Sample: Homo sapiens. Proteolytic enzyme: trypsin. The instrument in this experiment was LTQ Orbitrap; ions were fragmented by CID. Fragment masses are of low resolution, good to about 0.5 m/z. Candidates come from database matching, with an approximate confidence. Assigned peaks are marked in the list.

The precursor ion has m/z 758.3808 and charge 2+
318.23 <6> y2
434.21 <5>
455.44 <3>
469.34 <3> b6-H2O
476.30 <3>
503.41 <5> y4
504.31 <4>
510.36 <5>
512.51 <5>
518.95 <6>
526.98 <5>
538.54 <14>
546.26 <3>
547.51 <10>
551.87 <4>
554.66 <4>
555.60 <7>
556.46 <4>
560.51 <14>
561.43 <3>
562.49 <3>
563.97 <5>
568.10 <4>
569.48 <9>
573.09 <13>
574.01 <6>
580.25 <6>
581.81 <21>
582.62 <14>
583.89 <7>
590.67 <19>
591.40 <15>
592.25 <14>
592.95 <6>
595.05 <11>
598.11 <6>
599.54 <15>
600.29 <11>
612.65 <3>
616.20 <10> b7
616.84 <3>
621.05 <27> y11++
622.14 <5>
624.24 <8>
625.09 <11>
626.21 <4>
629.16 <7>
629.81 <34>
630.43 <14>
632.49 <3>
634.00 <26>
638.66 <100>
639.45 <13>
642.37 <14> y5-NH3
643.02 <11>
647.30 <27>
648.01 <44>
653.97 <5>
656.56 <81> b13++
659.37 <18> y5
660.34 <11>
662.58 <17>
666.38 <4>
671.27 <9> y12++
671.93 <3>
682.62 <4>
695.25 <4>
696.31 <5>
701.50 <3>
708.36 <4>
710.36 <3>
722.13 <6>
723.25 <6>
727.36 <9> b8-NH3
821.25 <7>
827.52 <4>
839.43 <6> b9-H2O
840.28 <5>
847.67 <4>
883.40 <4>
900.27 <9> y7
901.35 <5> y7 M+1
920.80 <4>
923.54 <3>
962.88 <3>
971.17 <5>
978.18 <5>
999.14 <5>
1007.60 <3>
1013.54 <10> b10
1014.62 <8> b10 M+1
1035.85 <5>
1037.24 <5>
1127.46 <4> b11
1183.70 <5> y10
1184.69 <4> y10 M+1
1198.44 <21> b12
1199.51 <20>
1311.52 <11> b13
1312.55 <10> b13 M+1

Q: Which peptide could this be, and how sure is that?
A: SSTGPGEQLRNALW
ID confidence: 99%

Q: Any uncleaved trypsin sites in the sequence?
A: Missed cleavages: 1; C-terminal to R10.

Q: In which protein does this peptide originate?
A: Cartilage oligomeric matrix protein (COMP, P49747), residues 642 to 655.

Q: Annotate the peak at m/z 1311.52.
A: The ion at m/z 1311.52 is b13, corresponding to the first 13 residues (SSTGPGEQLRNAL), charge 1+.

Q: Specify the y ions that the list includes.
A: y2, y4, y5, y7, y10, y11 and y12.